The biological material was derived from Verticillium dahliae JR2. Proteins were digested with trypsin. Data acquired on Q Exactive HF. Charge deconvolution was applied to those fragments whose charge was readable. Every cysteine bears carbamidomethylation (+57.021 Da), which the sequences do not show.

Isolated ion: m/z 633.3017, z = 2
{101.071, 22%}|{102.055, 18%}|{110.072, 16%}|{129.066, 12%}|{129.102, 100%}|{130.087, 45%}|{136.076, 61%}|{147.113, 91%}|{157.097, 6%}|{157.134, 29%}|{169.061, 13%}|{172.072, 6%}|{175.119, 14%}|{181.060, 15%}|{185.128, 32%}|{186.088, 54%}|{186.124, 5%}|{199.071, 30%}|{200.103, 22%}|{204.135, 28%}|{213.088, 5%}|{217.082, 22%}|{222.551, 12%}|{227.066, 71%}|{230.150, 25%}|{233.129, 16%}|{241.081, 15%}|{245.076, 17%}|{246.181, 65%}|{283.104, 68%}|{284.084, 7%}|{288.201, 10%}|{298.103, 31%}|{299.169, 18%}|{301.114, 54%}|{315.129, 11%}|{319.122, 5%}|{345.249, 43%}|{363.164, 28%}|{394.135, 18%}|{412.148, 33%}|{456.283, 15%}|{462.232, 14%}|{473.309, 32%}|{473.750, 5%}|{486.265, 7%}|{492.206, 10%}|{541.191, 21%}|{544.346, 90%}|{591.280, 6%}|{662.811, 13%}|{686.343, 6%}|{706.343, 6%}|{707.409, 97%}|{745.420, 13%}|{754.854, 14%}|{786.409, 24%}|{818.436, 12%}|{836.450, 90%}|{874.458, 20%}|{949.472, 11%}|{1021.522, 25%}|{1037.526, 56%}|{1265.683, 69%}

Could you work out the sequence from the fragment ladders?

A precursor at m/z 633.3017 with charge 2+ means a neutral mass of 1264.589 Da.

y ions read from the C-terminal end; the starting point is water plus a proton (19.018):
y1 147.113: +128.095 = K
y2 246.181: +99.068 = V
y3 345.249: +99.068 = V
y4 473.309: +128.060 = Q
y5 544.346: +71.037 = A
y6 707.409: +163.063 = Y
y7 836.450: +129.041 = E
y9 1021.522: +185.072 = a gap that could be A + N, or G + Q
Interval from the last y ion to the full peptide (MH+): 244.07 = a gap that could be D + E, or M(+15.99) + P

Putting the steps together: <244.07><185.072>EYAQVVK. This is not a full sequence.

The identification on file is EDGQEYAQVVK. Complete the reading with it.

244.07 = ED (calculated 244.070)
185.072 = GQ (calculated 185.080)
Whole peptide: calculated 1264.594 Da, measured 1264.589.

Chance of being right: 99%
Labelled peaks: {"imm(Q)": 101.071, "a1": 102.055, "y1-H2O": 129.102, "y1-NH3": 130.087, "imm(Y)": 136.076, "y1": 147.113, "int. GQ": 186.088, "int. AQ": 200.103, "a2": 217.082, "b2-H2O": 227.066, "b2": 245.076, "y2": 246.181, "int. AQV": 299.169, "int. DGQ": 301.114, "int. GQE": 315.129, "y3": 345.249, "int. YAQ": 363.164, "b4-H2O": 412.148, "y4-NH3": 456.283, "int. YAQV": 462.232, "y4": 473.309, "y8-H2O^2+": 473.750, "int. QEYA": 492.206, "b5-H2O": 541.191, "y5": 544.346, "y6": 707.409, "y7-H2O": 818.436, "y7": 836.450, "y9": 1021.522}